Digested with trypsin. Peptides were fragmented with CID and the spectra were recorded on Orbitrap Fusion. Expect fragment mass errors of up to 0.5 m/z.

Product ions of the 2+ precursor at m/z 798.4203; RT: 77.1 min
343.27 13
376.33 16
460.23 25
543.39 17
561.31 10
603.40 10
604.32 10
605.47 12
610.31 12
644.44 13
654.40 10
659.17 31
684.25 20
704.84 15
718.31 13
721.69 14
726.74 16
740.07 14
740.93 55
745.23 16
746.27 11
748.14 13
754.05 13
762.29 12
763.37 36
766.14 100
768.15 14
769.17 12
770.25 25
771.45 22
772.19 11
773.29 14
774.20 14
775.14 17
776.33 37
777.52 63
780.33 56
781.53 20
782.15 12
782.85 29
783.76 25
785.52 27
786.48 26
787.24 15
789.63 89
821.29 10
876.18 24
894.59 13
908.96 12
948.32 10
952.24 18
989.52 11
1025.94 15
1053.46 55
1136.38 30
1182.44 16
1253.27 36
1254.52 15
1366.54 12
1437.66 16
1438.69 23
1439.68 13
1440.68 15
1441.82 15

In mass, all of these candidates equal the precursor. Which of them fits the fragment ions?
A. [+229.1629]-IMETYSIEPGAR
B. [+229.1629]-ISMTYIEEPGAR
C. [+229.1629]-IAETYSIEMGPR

[+229.1629]-IAETYSIEMGPR, labeled C. Number of matched b and y ions: 5 for A, 4 for B and 11 for C.

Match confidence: very high, 99%
What each peak is: 343.27 = b1, 460.23 = y4, 543.39 = b3, 644.44 = b4, 789.63 = parent-H2O^2, 894.59 = b6, 952.24 = y8, 989.52 = b7-H2O, 1053.46 = y9, 1136.38 = b8, 1182.44 = y10, 1253.27 = y11